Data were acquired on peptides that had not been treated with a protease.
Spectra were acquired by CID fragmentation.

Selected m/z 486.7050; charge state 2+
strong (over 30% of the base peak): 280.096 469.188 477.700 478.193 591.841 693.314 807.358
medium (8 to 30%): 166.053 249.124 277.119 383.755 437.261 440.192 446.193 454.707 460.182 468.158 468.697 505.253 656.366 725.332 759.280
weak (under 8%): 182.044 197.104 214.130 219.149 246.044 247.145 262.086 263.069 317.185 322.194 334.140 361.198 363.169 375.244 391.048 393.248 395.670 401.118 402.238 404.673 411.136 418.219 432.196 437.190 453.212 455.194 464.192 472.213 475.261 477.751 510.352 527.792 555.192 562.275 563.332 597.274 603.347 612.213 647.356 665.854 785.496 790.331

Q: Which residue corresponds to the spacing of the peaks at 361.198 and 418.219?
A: For a gap of 57.021, the match is glycine (G), with residue mass 57.021.

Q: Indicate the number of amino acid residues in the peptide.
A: 9 residues long.

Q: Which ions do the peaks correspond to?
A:
y1	166.053
y2	280.096
y3	411.136
y4	468.158
y5	555.192
y6	612.213
y7	759.280
b2	214.130
b3	361.198
b4	418.219
b5	505.253
b6	562.275
b7	693.314
b8	807.358
y2-H2O	262.086
y2-NH3	263.069
b2-NH3	197.104
b8-NH3	790.331
b8-NH3²⁺	395.670
prec-CH4SO²⁺	454.707
prec-H2O²⁺	477.700
prec-NH3²⁺	478.193

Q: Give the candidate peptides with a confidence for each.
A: GRFGSGMNM[Oxidation] (high)

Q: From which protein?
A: Heterogeneous nuclear ribonucleoprotein M (HNRNPM, P52272), residues 361 to 369.

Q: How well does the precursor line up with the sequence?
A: A theoretical m/z of 486.7049 puts the error at +0.1 ppm.